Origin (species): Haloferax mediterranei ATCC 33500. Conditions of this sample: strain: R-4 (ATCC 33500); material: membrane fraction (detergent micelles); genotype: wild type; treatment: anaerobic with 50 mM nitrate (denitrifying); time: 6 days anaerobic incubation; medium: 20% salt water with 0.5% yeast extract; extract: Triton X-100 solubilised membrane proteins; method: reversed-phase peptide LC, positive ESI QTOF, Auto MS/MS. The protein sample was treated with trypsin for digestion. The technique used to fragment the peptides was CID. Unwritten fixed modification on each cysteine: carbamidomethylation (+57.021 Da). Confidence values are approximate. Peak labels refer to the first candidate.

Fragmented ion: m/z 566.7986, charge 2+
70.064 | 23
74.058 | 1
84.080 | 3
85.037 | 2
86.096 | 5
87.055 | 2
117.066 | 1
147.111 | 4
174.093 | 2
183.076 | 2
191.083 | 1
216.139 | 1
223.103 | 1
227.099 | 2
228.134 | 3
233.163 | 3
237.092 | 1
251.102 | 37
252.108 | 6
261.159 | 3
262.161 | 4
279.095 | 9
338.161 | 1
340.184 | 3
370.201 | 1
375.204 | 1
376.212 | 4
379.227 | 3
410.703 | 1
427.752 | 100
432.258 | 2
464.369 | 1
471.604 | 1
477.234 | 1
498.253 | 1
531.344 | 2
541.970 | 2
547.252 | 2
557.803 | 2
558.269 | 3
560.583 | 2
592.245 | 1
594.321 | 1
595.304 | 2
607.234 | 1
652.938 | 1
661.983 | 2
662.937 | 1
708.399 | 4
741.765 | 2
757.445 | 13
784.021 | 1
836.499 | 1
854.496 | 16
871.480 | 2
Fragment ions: 70.064 [immonium P], 84.080 [immonium K-NH3], 86.096 [immonium L/I], 147.111 [y1+], 251.102 [a2+], 279.095 [b2+], 340.184 [PEL internal], 379.227 [y7++], 427.752 [y8++], 498.253 [PELSA internal], 531.344 [y5+], 557.803 [prec-H2O++], 595.304 [PPELSA internal], 757.445 [y7+], 836.499 [y8-H2O+], 854.496 [y8+]
Candidates: {"DYPPELSALK": "90%"}
Mods: none | Calculated mass: 1131.5812 Da | Mass error: +1.3 ppm | Bond coverage: 4 of 9 | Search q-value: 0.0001 | Organism: Haloferax mediterranei | Precursor neutral mass: 1131.583 Da | Stretches of unproven order: D1-Y2, P4-E5, L6-L9